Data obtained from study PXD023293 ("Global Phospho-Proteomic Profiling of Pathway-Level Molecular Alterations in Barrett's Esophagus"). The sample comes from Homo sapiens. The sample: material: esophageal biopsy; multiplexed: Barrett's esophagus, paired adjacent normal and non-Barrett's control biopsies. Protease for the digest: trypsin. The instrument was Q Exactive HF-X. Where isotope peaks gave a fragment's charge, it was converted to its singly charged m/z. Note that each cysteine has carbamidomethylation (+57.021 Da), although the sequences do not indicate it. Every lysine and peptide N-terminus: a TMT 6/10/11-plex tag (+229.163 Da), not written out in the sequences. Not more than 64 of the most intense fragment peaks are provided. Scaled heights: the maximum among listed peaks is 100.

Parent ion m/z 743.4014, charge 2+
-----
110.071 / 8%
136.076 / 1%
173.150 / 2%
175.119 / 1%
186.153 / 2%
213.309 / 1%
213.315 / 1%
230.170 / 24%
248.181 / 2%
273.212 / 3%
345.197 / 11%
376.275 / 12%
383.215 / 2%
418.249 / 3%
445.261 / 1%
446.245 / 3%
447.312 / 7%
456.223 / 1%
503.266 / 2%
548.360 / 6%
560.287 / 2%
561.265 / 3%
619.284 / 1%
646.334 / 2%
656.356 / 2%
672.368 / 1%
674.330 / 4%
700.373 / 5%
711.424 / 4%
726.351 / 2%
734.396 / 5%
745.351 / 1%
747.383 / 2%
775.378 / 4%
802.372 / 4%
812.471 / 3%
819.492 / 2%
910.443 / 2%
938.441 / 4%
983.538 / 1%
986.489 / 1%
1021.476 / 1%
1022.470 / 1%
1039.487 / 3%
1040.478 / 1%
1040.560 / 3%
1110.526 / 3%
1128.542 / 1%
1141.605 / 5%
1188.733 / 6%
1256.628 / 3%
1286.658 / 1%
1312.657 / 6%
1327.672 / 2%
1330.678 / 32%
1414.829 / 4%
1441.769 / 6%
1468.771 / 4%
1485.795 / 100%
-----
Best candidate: DTGGNTYTAK, confident
Modified residues: only the fixed ones | Theoretical neutral mass: 1484.7877 Da | Explained intensity: 66% | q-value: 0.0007 | Species: Homo sapiens | Measured neutral mass: 1484.788 Da
Fragment annotation: 376.28 is y1, 447.31 is y2, 548.36 is y3, 711.42 is y4, 812.47 is y5, 983.54 is y7, 1040.56 is y8, 1141.61 is y9, 345.20 is b1, 446.25 is b2, 503.27 is b3, 560.29 is b4, 674.33 is b5, 775.38 is b6, 938.44 is b7, 1039.49 is b8, 1110.53 is b9, 1021.48 is b8-H2O, 1022.47 is b8-NH3, 418.25 is a2, 646.33 is a5, 747.38 is a6, 910.44 is a7, 734.40 is p-H2O++, 1485.80 is p, 136.08 is imm Y, 230.17 is whole tag